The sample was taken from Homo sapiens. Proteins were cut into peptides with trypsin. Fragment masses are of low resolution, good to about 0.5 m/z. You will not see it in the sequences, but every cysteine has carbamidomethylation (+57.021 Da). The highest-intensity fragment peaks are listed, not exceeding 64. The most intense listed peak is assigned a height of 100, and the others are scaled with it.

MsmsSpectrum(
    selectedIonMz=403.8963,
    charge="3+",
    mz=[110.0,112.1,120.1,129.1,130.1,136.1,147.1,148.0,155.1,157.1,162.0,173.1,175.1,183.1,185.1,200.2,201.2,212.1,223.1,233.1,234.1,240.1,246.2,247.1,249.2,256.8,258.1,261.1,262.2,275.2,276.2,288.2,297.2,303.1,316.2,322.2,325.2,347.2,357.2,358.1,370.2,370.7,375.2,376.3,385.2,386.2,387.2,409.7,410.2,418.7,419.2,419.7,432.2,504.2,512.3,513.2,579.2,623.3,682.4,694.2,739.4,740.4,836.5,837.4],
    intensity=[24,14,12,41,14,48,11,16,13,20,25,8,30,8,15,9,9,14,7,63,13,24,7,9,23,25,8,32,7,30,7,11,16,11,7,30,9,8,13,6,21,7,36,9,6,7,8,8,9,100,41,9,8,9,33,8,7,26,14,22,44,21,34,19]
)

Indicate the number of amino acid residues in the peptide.
Peptide length = 11 residues.

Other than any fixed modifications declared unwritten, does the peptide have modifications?
Nope.

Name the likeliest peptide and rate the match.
{"PYLPGGLHSIR": "99%"}

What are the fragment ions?
110.0 → imm H
136.1 → imm Y
157.1 → y1-H2O
175.1 → y1
233.1 → a2
256.8 → y4++
261.1 → b2
288.2 → y2
357.2 → y3-H2O
370.2 → y7++
375.2 → y3
376.3 → y3 13C
419.2 → y8++
512.3 → y4
513.2 → y4 13C
682.4 → y6
739.4 → y7
740.4 → y7 13C
836.5 → y8
837.4 → y8 13C

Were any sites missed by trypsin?
There are none.

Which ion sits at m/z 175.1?
That peak, m/z 175.1, is y1: the last residue (R), charge 1+.

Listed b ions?
b2.

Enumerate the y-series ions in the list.
y1, y2, y3, y4, y6, y7 and y8.